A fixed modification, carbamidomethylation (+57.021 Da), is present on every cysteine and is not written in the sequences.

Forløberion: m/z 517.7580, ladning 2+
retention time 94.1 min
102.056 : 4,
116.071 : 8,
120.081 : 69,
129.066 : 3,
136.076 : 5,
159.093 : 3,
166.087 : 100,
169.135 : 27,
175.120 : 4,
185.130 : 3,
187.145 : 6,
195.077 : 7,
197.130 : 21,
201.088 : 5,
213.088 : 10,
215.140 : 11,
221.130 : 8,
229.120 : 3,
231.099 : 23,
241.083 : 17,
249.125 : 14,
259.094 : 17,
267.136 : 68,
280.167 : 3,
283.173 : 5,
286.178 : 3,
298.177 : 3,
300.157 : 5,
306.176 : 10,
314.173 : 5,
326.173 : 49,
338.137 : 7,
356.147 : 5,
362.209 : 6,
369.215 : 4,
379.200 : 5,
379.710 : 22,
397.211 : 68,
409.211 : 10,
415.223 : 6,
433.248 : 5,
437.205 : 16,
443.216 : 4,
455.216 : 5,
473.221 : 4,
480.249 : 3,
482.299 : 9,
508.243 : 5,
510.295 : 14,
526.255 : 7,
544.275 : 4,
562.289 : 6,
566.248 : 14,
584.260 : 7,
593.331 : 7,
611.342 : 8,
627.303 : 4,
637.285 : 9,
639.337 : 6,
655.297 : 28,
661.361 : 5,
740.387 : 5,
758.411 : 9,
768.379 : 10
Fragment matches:
166.087: y1+ +F
267.136: y2+ +T
259.094: b2+ +EE
356.147: b3+ +P
455.216: b4+ +V
584.260: b5+ +E
655.297: b6+ +A
768.379: b7+ +L
249.125: y2-H2O+
362.209: y3-H2O+
433.248: y4-H2O+
562.289: y5-H2O+
661.361: y6-H2O+
758.411: y7-H2O+
241.083: b2-H2O+
338.137: b3-H2O+
437.205: b4-H2O+
566.248: b5-H2O+
637.285: b6-H2O+
102.056: a1+
231.099: a2+
627.303: a6+
740.387: a7+
169.135: internal-PV-CO
185.130: internal-AL
187.145: internal-LT-CO
197.130: internal-PV
201.088: internal-EA
215.140: internal-LT
229.120: internal-VE
286.178: internal-ALT
300.157: internal-VEA
314.173: internal-EAL
326.173: internal-EPV
397.211: internal-PVEA
415.223: internal-EALT
510.295: internal-PVEAL
611.342: internal-PVEALT
120.081: immonium F
Call: EEPVEALTF (99%)
Elemental formula: C47H71N9O17
Precursor mass error: +4.5 ppm
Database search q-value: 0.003
Organism: Homo sapiens
Measured neutral mass: 1033.501 Da
Stretches of unproven order: none

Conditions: Sample origin: Homo sapiens. Conditions of this sample: material: decellularized lung tissue. Cleavage enzyme: trypsin. Fragmentation was carried out by HCD, with Orbitrap Fusion Lumos as the instrument.